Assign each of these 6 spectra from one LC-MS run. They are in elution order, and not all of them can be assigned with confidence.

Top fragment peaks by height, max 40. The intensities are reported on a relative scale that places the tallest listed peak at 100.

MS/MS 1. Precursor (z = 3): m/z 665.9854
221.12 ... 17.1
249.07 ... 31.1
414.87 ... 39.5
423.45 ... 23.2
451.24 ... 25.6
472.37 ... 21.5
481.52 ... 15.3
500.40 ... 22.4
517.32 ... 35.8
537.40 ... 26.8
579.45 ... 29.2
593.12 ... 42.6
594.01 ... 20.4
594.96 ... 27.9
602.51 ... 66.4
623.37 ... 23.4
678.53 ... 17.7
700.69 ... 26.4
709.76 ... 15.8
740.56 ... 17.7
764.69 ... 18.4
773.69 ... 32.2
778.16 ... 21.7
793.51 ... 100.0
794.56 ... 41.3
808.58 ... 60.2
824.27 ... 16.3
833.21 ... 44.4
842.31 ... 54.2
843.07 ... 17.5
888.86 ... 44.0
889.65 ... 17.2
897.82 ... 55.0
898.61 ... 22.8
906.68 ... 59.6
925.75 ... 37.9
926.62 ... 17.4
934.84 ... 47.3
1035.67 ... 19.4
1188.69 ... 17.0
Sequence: none found

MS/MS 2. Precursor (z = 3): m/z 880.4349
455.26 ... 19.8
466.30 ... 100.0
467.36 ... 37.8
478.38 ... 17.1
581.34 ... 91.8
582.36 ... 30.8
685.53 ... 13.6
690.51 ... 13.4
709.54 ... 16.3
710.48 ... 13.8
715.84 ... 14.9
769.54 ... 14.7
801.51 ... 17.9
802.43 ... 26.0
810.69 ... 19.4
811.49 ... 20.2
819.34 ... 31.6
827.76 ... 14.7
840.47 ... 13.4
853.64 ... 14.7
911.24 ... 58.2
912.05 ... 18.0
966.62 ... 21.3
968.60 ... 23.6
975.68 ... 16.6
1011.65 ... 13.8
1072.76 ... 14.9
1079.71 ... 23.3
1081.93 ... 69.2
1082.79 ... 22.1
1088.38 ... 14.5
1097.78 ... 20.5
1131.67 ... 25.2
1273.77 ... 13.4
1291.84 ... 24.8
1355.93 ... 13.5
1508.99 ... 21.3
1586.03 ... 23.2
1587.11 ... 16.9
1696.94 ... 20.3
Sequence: ISYNPDEPSKPSNIESATKN[+0.9840]YKR
ID confidence: 0.70
Peaks accounted for:
466.30 → y3
467.36 → y3 isotope
478.38 → b4
581.34 → y4
582.36 → y4 isotope
690.51 → b6
709.54 → y5
801.51 → b7-H2O
802.43 → b7-NH3
810.69 → y6
819.34 → y14^2 or b7
827.76 → b15-H2O^2
853.64 → y15-H2O^2
911.24 → y16^2
968.60 → y8
975.68 → y17^2
1072.76 → y19-H2O^2
1079.71 → y9-H2O
1081.93 → y19^2
1097.78 → y9
1131.67 → b10
1508.99 → y13

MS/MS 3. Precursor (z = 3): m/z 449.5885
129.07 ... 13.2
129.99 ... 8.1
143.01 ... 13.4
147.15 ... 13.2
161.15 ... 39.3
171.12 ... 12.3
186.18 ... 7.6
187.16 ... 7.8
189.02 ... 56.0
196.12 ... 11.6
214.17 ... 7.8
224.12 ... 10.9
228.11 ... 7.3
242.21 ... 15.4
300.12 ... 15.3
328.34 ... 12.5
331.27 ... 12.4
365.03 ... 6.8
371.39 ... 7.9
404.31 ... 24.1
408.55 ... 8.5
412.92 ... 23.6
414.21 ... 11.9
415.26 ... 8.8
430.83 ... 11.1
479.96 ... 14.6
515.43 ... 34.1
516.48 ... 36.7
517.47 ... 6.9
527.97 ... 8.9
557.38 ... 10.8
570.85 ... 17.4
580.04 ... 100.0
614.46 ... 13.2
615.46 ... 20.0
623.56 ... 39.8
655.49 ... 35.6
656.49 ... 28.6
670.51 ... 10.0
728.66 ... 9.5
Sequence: TSEATELVK[+57.0215]AIK
ID confidence: 0.90
Precursor mass error: -1.2 ppm
Peaks accounted for:
147.15 → y1
161.15 → a2
171.12 → b2-H2O
189.02 → b2
242.21 → y2-H2O
300.12 → b3-H2O
331.27 → y3
365.03 → y6^2
479.96 → y8^2
515.43 → y9^2
516.48 → y4
517.47 → y4 isotope
570.85 → y10-H2O^2
580.04 → y10^2
614.46 → y11-H2O^2
615.46 → y5
623.56 → y11^2
728.66 → y6

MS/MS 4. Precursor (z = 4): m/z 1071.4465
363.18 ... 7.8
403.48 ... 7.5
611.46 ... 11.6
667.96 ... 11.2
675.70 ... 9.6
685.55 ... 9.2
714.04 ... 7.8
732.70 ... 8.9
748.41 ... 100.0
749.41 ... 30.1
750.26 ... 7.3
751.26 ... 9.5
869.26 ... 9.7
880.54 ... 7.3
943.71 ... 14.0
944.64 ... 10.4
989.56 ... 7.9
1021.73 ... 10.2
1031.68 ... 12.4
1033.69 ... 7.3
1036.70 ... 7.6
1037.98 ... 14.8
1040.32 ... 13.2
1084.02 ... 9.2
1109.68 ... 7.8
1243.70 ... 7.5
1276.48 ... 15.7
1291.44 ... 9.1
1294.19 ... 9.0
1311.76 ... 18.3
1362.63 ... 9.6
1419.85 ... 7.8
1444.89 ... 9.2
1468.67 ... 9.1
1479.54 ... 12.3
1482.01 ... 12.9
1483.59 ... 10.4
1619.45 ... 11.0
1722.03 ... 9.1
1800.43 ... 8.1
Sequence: unknown

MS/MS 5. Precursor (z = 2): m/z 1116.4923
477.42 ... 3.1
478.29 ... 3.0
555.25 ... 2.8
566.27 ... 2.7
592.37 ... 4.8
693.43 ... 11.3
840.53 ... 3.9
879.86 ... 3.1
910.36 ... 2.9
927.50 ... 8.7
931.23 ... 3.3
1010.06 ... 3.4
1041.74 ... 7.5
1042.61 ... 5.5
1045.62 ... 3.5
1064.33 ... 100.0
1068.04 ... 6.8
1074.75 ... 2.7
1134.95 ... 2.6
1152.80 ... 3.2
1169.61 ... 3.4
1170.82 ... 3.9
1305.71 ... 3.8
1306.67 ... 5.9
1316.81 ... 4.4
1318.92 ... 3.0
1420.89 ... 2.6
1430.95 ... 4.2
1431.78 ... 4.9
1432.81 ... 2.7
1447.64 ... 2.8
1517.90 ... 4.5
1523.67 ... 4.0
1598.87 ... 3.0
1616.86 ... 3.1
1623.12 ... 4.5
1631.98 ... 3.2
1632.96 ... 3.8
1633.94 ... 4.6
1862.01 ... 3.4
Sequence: VDGVTQN[+0.9840]SNFQNSFTDQDSK
ID confidence: 0.45
Could also be: VDGVTQNSN[+0.9840]FQNSFTDQDSK (confidence 0.20); VDGVTQNSNFQNSFTDQDSK via the M+1 peak (confidence 0.15); VDGVTQ[+0.9840]NSNFQNSFTDQDSK (confidence 0.15)
Protein's organism: Ovis aries
Peaks accounted for under the best match:
477.42 → y4
592.37 → y5
693.43 → y6
840.53 → y7
927.50 → y8
1041.74 → y9
1042.61 → y9 isotope
1045.62 → b10-H2O
1152.80 → y10-NH3
1169.61 → y10
1305.71 → b12
1316.81 → y11
1430.95 → y12
1517.90 → y13
1632.96 → y14
1633.94 → y14 isotope
1862.01 → y16

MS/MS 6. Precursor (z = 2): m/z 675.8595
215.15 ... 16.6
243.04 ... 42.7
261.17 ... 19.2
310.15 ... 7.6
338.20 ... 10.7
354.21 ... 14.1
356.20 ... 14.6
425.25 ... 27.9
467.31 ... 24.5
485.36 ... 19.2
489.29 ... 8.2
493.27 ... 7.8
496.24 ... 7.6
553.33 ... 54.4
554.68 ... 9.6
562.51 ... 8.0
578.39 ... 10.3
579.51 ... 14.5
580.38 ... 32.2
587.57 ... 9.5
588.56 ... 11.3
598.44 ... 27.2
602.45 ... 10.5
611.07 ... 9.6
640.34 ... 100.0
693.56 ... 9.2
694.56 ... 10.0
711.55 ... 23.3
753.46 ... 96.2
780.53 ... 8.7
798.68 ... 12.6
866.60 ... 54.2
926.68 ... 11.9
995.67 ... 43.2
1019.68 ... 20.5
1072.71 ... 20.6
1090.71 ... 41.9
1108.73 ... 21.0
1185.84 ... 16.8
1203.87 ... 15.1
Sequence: ELIEIISGAAALE and a sodium ion in place of a proton (+21.982 Da), position not fixed by the fragments
ID confidence: 0.90
Protein's organism: Ovis aries
Peaks accounted for:
215.15 → a2
243.04 → b2
338.20 → b3-H2O
354.21 → y3
356.20 → b3
425.25 → y4
467.31 → b4-H2O
485.36 → b4
496.24 → y5
553.33 → y6
580.38 → b5-H2O
598.44 → b5
640.34 → y7
693.56 → b6-H2O
711.55 → b6
753.46 → y8
780.53 → b7-H2O
798.68 → b7
866.60 → y9
926.68 → b9
995.67 → y10
1108.73 → y11

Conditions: The sample material stems from Ovis aries. Sample details: strain: Ile-de-France; material: granulosa cells from preovulatory follicles; fraction: gel band 3. Digestion was done with trypsin. The mass spectrometer used for acquisition was LTQ Orbitrap Velos. Fragment m/z values are accurate only to about 0.5.